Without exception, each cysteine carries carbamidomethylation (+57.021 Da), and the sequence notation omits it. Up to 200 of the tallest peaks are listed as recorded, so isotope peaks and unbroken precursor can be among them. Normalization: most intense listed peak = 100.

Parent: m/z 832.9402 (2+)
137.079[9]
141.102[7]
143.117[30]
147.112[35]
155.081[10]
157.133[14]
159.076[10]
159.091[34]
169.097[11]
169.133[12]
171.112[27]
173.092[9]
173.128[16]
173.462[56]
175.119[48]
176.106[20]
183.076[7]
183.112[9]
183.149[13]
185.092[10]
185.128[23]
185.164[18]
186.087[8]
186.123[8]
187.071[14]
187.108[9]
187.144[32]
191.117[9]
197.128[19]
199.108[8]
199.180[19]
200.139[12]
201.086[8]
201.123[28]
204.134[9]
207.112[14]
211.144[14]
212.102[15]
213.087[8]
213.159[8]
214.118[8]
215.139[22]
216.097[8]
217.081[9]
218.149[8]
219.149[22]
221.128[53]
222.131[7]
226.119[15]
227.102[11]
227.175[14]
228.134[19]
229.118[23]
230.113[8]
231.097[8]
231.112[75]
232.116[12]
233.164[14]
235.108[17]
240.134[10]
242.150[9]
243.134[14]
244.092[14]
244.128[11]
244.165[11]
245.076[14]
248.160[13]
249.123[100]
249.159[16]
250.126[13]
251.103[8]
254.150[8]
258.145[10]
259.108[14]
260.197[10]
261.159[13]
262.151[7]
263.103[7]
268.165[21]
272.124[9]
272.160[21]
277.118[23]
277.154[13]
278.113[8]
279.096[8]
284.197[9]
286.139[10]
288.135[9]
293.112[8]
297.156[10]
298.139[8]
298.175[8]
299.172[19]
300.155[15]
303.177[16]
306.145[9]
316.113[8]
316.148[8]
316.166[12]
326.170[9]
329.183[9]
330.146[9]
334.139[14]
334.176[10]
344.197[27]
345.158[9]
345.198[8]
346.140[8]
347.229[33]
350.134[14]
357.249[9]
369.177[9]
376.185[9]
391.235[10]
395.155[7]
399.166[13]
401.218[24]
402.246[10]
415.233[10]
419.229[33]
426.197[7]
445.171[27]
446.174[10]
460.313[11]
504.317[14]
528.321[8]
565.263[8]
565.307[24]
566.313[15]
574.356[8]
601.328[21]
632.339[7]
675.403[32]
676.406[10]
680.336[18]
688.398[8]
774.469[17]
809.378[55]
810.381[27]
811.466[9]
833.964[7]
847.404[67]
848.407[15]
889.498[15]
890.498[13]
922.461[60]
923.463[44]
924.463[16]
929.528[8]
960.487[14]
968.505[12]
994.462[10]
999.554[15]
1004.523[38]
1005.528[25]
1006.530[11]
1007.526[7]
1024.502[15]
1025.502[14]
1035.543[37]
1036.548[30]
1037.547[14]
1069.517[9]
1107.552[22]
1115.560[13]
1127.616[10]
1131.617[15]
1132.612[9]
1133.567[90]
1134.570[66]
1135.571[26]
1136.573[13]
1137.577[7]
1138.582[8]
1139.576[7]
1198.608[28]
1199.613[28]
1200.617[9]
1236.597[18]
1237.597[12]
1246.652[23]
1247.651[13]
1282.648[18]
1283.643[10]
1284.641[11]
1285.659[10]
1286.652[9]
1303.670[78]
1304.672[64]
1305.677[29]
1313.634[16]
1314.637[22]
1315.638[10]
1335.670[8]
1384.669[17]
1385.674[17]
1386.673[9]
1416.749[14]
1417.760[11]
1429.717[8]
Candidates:
  FTIGIEDDVTNLSLK (99%)
PTMs: none | Chemical formula: C74H121N17O26 | Precursor error: -0.6 ppm | Intensity explained: 33% | Backbone bonds with an ion: 13 of 14 | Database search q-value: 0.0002 | Stretches of unproven order: F1-T2
Peak labels: 249.123 is b2 | 1133.567 is y10 | 1303.670 is y12 | 231.112 is b2-18 | 1134.570 is y10 iso1 | 1304.672 is y12 iso1 | 221.128 is a2 | 1004.523 is y9 | 147.112 is y1 | 347.229 is y3 | 419.229 is b4 | 675.403 is y6 | 1305.677 is y12 iso2 | 344.197 is b3-18 | 1135.571 is y10 iso2 | 1005.528 is y9 iso1 | 401.218 is b4-18 | 1246.652 is y11 | 272.160 is internal TIG | 774.469 is y7 | 300.155 is internal GIE | 889.498 is y8 | 1416.749 is y13 | 250.126 is b2 iso1 | 1136.573 is y10 iso3 | 890.498 is y8 iso1 | 1115.560 is y10-18 | 1247.651 is y11 iso1 | 232.116 is b2-18 iso1 | 460.313 is y4 | 1417.760 is y13 iso1 | 1006.530 is y9 iso2 | 260.197 is y2 | 676.406 is y6 iso1 | 391.235 is a4 | 329.183 is internal TNL | 284.197 is internal IGI | 574.356 is y5 | 345.198 is b3-18 iso1 | 298.139 is internal DVT-18 | 316.148 is internal DVT | 254.150 is internal TIG-18 | 222.131 is a2 iso1 | 1007.526 is y9 iso3

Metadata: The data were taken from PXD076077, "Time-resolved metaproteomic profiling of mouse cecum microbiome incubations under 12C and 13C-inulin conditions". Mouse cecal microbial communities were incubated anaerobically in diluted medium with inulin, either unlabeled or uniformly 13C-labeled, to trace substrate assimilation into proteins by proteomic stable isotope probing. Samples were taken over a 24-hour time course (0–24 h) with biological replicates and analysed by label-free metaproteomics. The enzyme used for digestion was trypsin. The peptide ions were fragmented by HCD; the mass spectrometer was Orbitrap Fusion.